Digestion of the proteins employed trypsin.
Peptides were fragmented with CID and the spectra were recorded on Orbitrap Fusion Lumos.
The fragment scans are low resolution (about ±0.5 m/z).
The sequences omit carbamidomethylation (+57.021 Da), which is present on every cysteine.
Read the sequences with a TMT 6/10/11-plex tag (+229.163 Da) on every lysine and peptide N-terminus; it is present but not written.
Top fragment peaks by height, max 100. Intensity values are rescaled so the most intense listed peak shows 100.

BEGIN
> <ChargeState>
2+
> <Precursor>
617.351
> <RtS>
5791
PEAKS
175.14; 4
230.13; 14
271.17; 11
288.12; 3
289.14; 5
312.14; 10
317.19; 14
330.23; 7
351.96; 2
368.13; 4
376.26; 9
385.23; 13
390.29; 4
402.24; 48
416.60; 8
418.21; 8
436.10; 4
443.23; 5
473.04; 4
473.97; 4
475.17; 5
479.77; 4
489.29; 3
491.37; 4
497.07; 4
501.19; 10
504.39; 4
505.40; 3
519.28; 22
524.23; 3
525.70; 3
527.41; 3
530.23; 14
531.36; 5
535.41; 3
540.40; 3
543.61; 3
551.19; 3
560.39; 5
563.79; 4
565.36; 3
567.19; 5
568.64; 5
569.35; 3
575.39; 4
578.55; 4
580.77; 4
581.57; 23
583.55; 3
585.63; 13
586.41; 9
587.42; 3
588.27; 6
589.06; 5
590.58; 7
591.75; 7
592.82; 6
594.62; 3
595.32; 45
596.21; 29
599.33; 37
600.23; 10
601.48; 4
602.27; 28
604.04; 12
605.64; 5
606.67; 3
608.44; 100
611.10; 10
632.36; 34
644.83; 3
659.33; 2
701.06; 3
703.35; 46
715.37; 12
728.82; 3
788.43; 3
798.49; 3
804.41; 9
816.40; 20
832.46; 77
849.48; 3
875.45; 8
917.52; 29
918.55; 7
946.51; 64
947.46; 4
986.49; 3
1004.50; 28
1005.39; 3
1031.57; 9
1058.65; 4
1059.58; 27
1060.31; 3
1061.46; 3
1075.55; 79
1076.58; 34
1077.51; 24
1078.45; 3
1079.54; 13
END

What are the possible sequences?
  STTIAENIR [very strong, 99%]

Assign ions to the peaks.
175.14 y1, 288.12 y2, 402.24 y3, 602.27 y5, 715.37 y6, 816.40 y7, 917.52 y8, 317.19 b1, 418.21 b2, 519.28 b3, 632.36 b4, 703.35 b5, 832.46 b6, 946.51 b7, 1059.58 b8, 271.17 y2-NH3, 385.23 y3-NH3, 798.49 y7-H2O, 501.19 b3-H2O, 289.14 a1, 390.29 a2, 491.37 a3, 804.41 a6, 1031.57 a8, 608.44 prec-H2O²⁺, 947.46 b7+i

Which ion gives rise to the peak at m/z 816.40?
The ion observed at m/z 816.40 is y7. It represents the last 7 residues (TIAENIR), charge 1+.